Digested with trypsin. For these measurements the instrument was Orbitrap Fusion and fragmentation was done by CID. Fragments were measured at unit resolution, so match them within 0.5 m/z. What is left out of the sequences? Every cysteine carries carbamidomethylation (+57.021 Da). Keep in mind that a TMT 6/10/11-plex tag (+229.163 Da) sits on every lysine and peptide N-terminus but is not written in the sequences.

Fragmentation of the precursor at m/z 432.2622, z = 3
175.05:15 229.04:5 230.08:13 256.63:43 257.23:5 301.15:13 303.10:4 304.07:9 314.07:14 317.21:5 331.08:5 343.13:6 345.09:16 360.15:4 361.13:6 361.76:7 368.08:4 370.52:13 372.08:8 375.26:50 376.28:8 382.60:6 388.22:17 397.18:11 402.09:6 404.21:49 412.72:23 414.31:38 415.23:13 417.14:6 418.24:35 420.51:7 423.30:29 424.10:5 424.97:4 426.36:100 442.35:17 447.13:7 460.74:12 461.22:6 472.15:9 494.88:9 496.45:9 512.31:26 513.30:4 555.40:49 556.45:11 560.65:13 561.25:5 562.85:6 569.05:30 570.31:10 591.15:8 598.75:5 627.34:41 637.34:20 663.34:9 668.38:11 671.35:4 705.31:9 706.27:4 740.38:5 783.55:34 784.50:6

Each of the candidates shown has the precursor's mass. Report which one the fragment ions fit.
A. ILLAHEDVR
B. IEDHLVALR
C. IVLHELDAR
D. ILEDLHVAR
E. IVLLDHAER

E; IVLLDHAER.

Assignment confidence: high, 99%
Assigned peaks: 426.36: parent-H2O³⁺, 375.26: y3, 555.40: b3, 256.63: y4²⁺, 627.34: y5, 414.31: a2, 783.55: b5, 512.31: y4, 442.35: b2, 175.05: y1, 314.07: y5²⁺, 460.74: b6²⁺, 556.45: b3 13C, 668.38: b4, 304.07: y2, 496.45: b7²⁺, 376.28: y3 13C, 784.50: b5 13C, 740.38: y6, 513.30: y4 13C